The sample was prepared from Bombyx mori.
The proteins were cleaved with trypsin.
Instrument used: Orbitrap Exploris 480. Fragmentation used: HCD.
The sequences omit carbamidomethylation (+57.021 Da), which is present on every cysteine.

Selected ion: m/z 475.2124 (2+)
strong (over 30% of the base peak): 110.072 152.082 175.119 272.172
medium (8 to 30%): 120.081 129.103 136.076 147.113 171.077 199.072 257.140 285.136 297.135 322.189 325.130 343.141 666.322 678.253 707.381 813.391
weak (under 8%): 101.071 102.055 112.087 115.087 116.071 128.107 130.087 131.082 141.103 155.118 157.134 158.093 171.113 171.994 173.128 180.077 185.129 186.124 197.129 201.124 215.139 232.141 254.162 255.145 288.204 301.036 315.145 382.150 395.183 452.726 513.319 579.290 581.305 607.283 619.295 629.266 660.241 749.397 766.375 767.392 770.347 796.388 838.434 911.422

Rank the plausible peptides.
(ac)-HYGYDPR
ID confidence: 90%

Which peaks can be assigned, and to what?
* 175.12 = y1
* 272.17 = y2
* 607.28 = y5
* 770.35 = y6
* 180.08 = b1
* 343.14 = b2
* 678.25 = b5
* 158.09 = y1-NH3
* 254.16 = y2-H2O
* 255.15 = y2-NH3
* 325.13 = b2-H2O
* 382.15 = b3-H2O
* 660.24 = b5-H2O
* 152.08 = a1
* 315.15 = a2
* 110.07 = imm(H)
* 112.09 = imm(R-NH3)
* 136.08 = imm(Y)